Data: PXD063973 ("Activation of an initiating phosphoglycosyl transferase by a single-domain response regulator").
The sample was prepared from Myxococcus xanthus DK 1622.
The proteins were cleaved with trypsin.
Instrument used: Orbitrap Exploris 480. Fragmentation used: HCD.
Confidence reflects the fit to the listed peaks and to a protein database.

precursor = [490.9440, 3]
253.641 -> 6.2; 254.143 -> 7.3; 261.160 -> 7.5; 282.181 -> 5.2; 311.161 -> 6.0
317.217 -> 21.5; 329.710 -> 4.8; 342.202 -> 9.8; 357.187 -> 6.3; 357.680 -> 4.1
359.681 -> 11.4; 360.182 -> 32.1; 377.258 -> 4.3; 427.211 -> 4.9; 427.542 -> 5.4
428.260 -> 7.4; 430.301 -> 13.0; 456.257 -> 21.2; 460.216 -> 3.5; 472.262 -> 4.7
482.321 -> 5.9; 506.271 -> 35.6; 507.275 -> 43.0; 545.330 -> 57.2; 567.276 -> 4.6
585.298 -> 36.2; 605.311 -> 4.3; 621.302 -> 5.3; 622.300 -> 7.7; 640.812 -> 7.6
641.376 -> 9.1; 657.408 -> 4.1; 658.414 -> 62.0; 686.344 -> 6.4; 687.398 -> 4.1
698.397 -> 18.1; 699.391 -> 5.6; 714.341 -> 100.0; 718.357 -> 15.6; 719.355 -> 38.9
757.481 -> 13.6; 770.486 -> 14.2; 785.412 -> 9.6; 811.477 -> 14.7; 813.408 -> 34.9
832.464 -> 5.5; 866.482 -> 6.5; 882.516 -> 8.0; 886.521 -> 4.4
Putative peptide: AREVEEVIDILGK (prob. 0.99)
Modifications: none; Molecular formula: C64H111N17O22; Precursor error: +0.8 ppm; Share of listed intensity explained: 53%; Backbone bonds with an ion: 8 of 12; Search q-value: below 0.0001; Protein: ClpA/B family protein (MXAN_4178, Q1D4S0); Species: Myxococcus xanthus; Stretches of unproven order: A1-E3, L11-K13
Labelled peaks:
714.341 → b6
658.414 → y6
545.330 → y5
585.298 → b5
813.408 → b7
317.217 → y3
456.257 → b4
757.481 → y7
430.301 → y4
342.202 → int. EVI
785.412 → a7
428.260 → a4
686.344 → a6
357.187 → b3
329.710 → y6++
886.521 → y8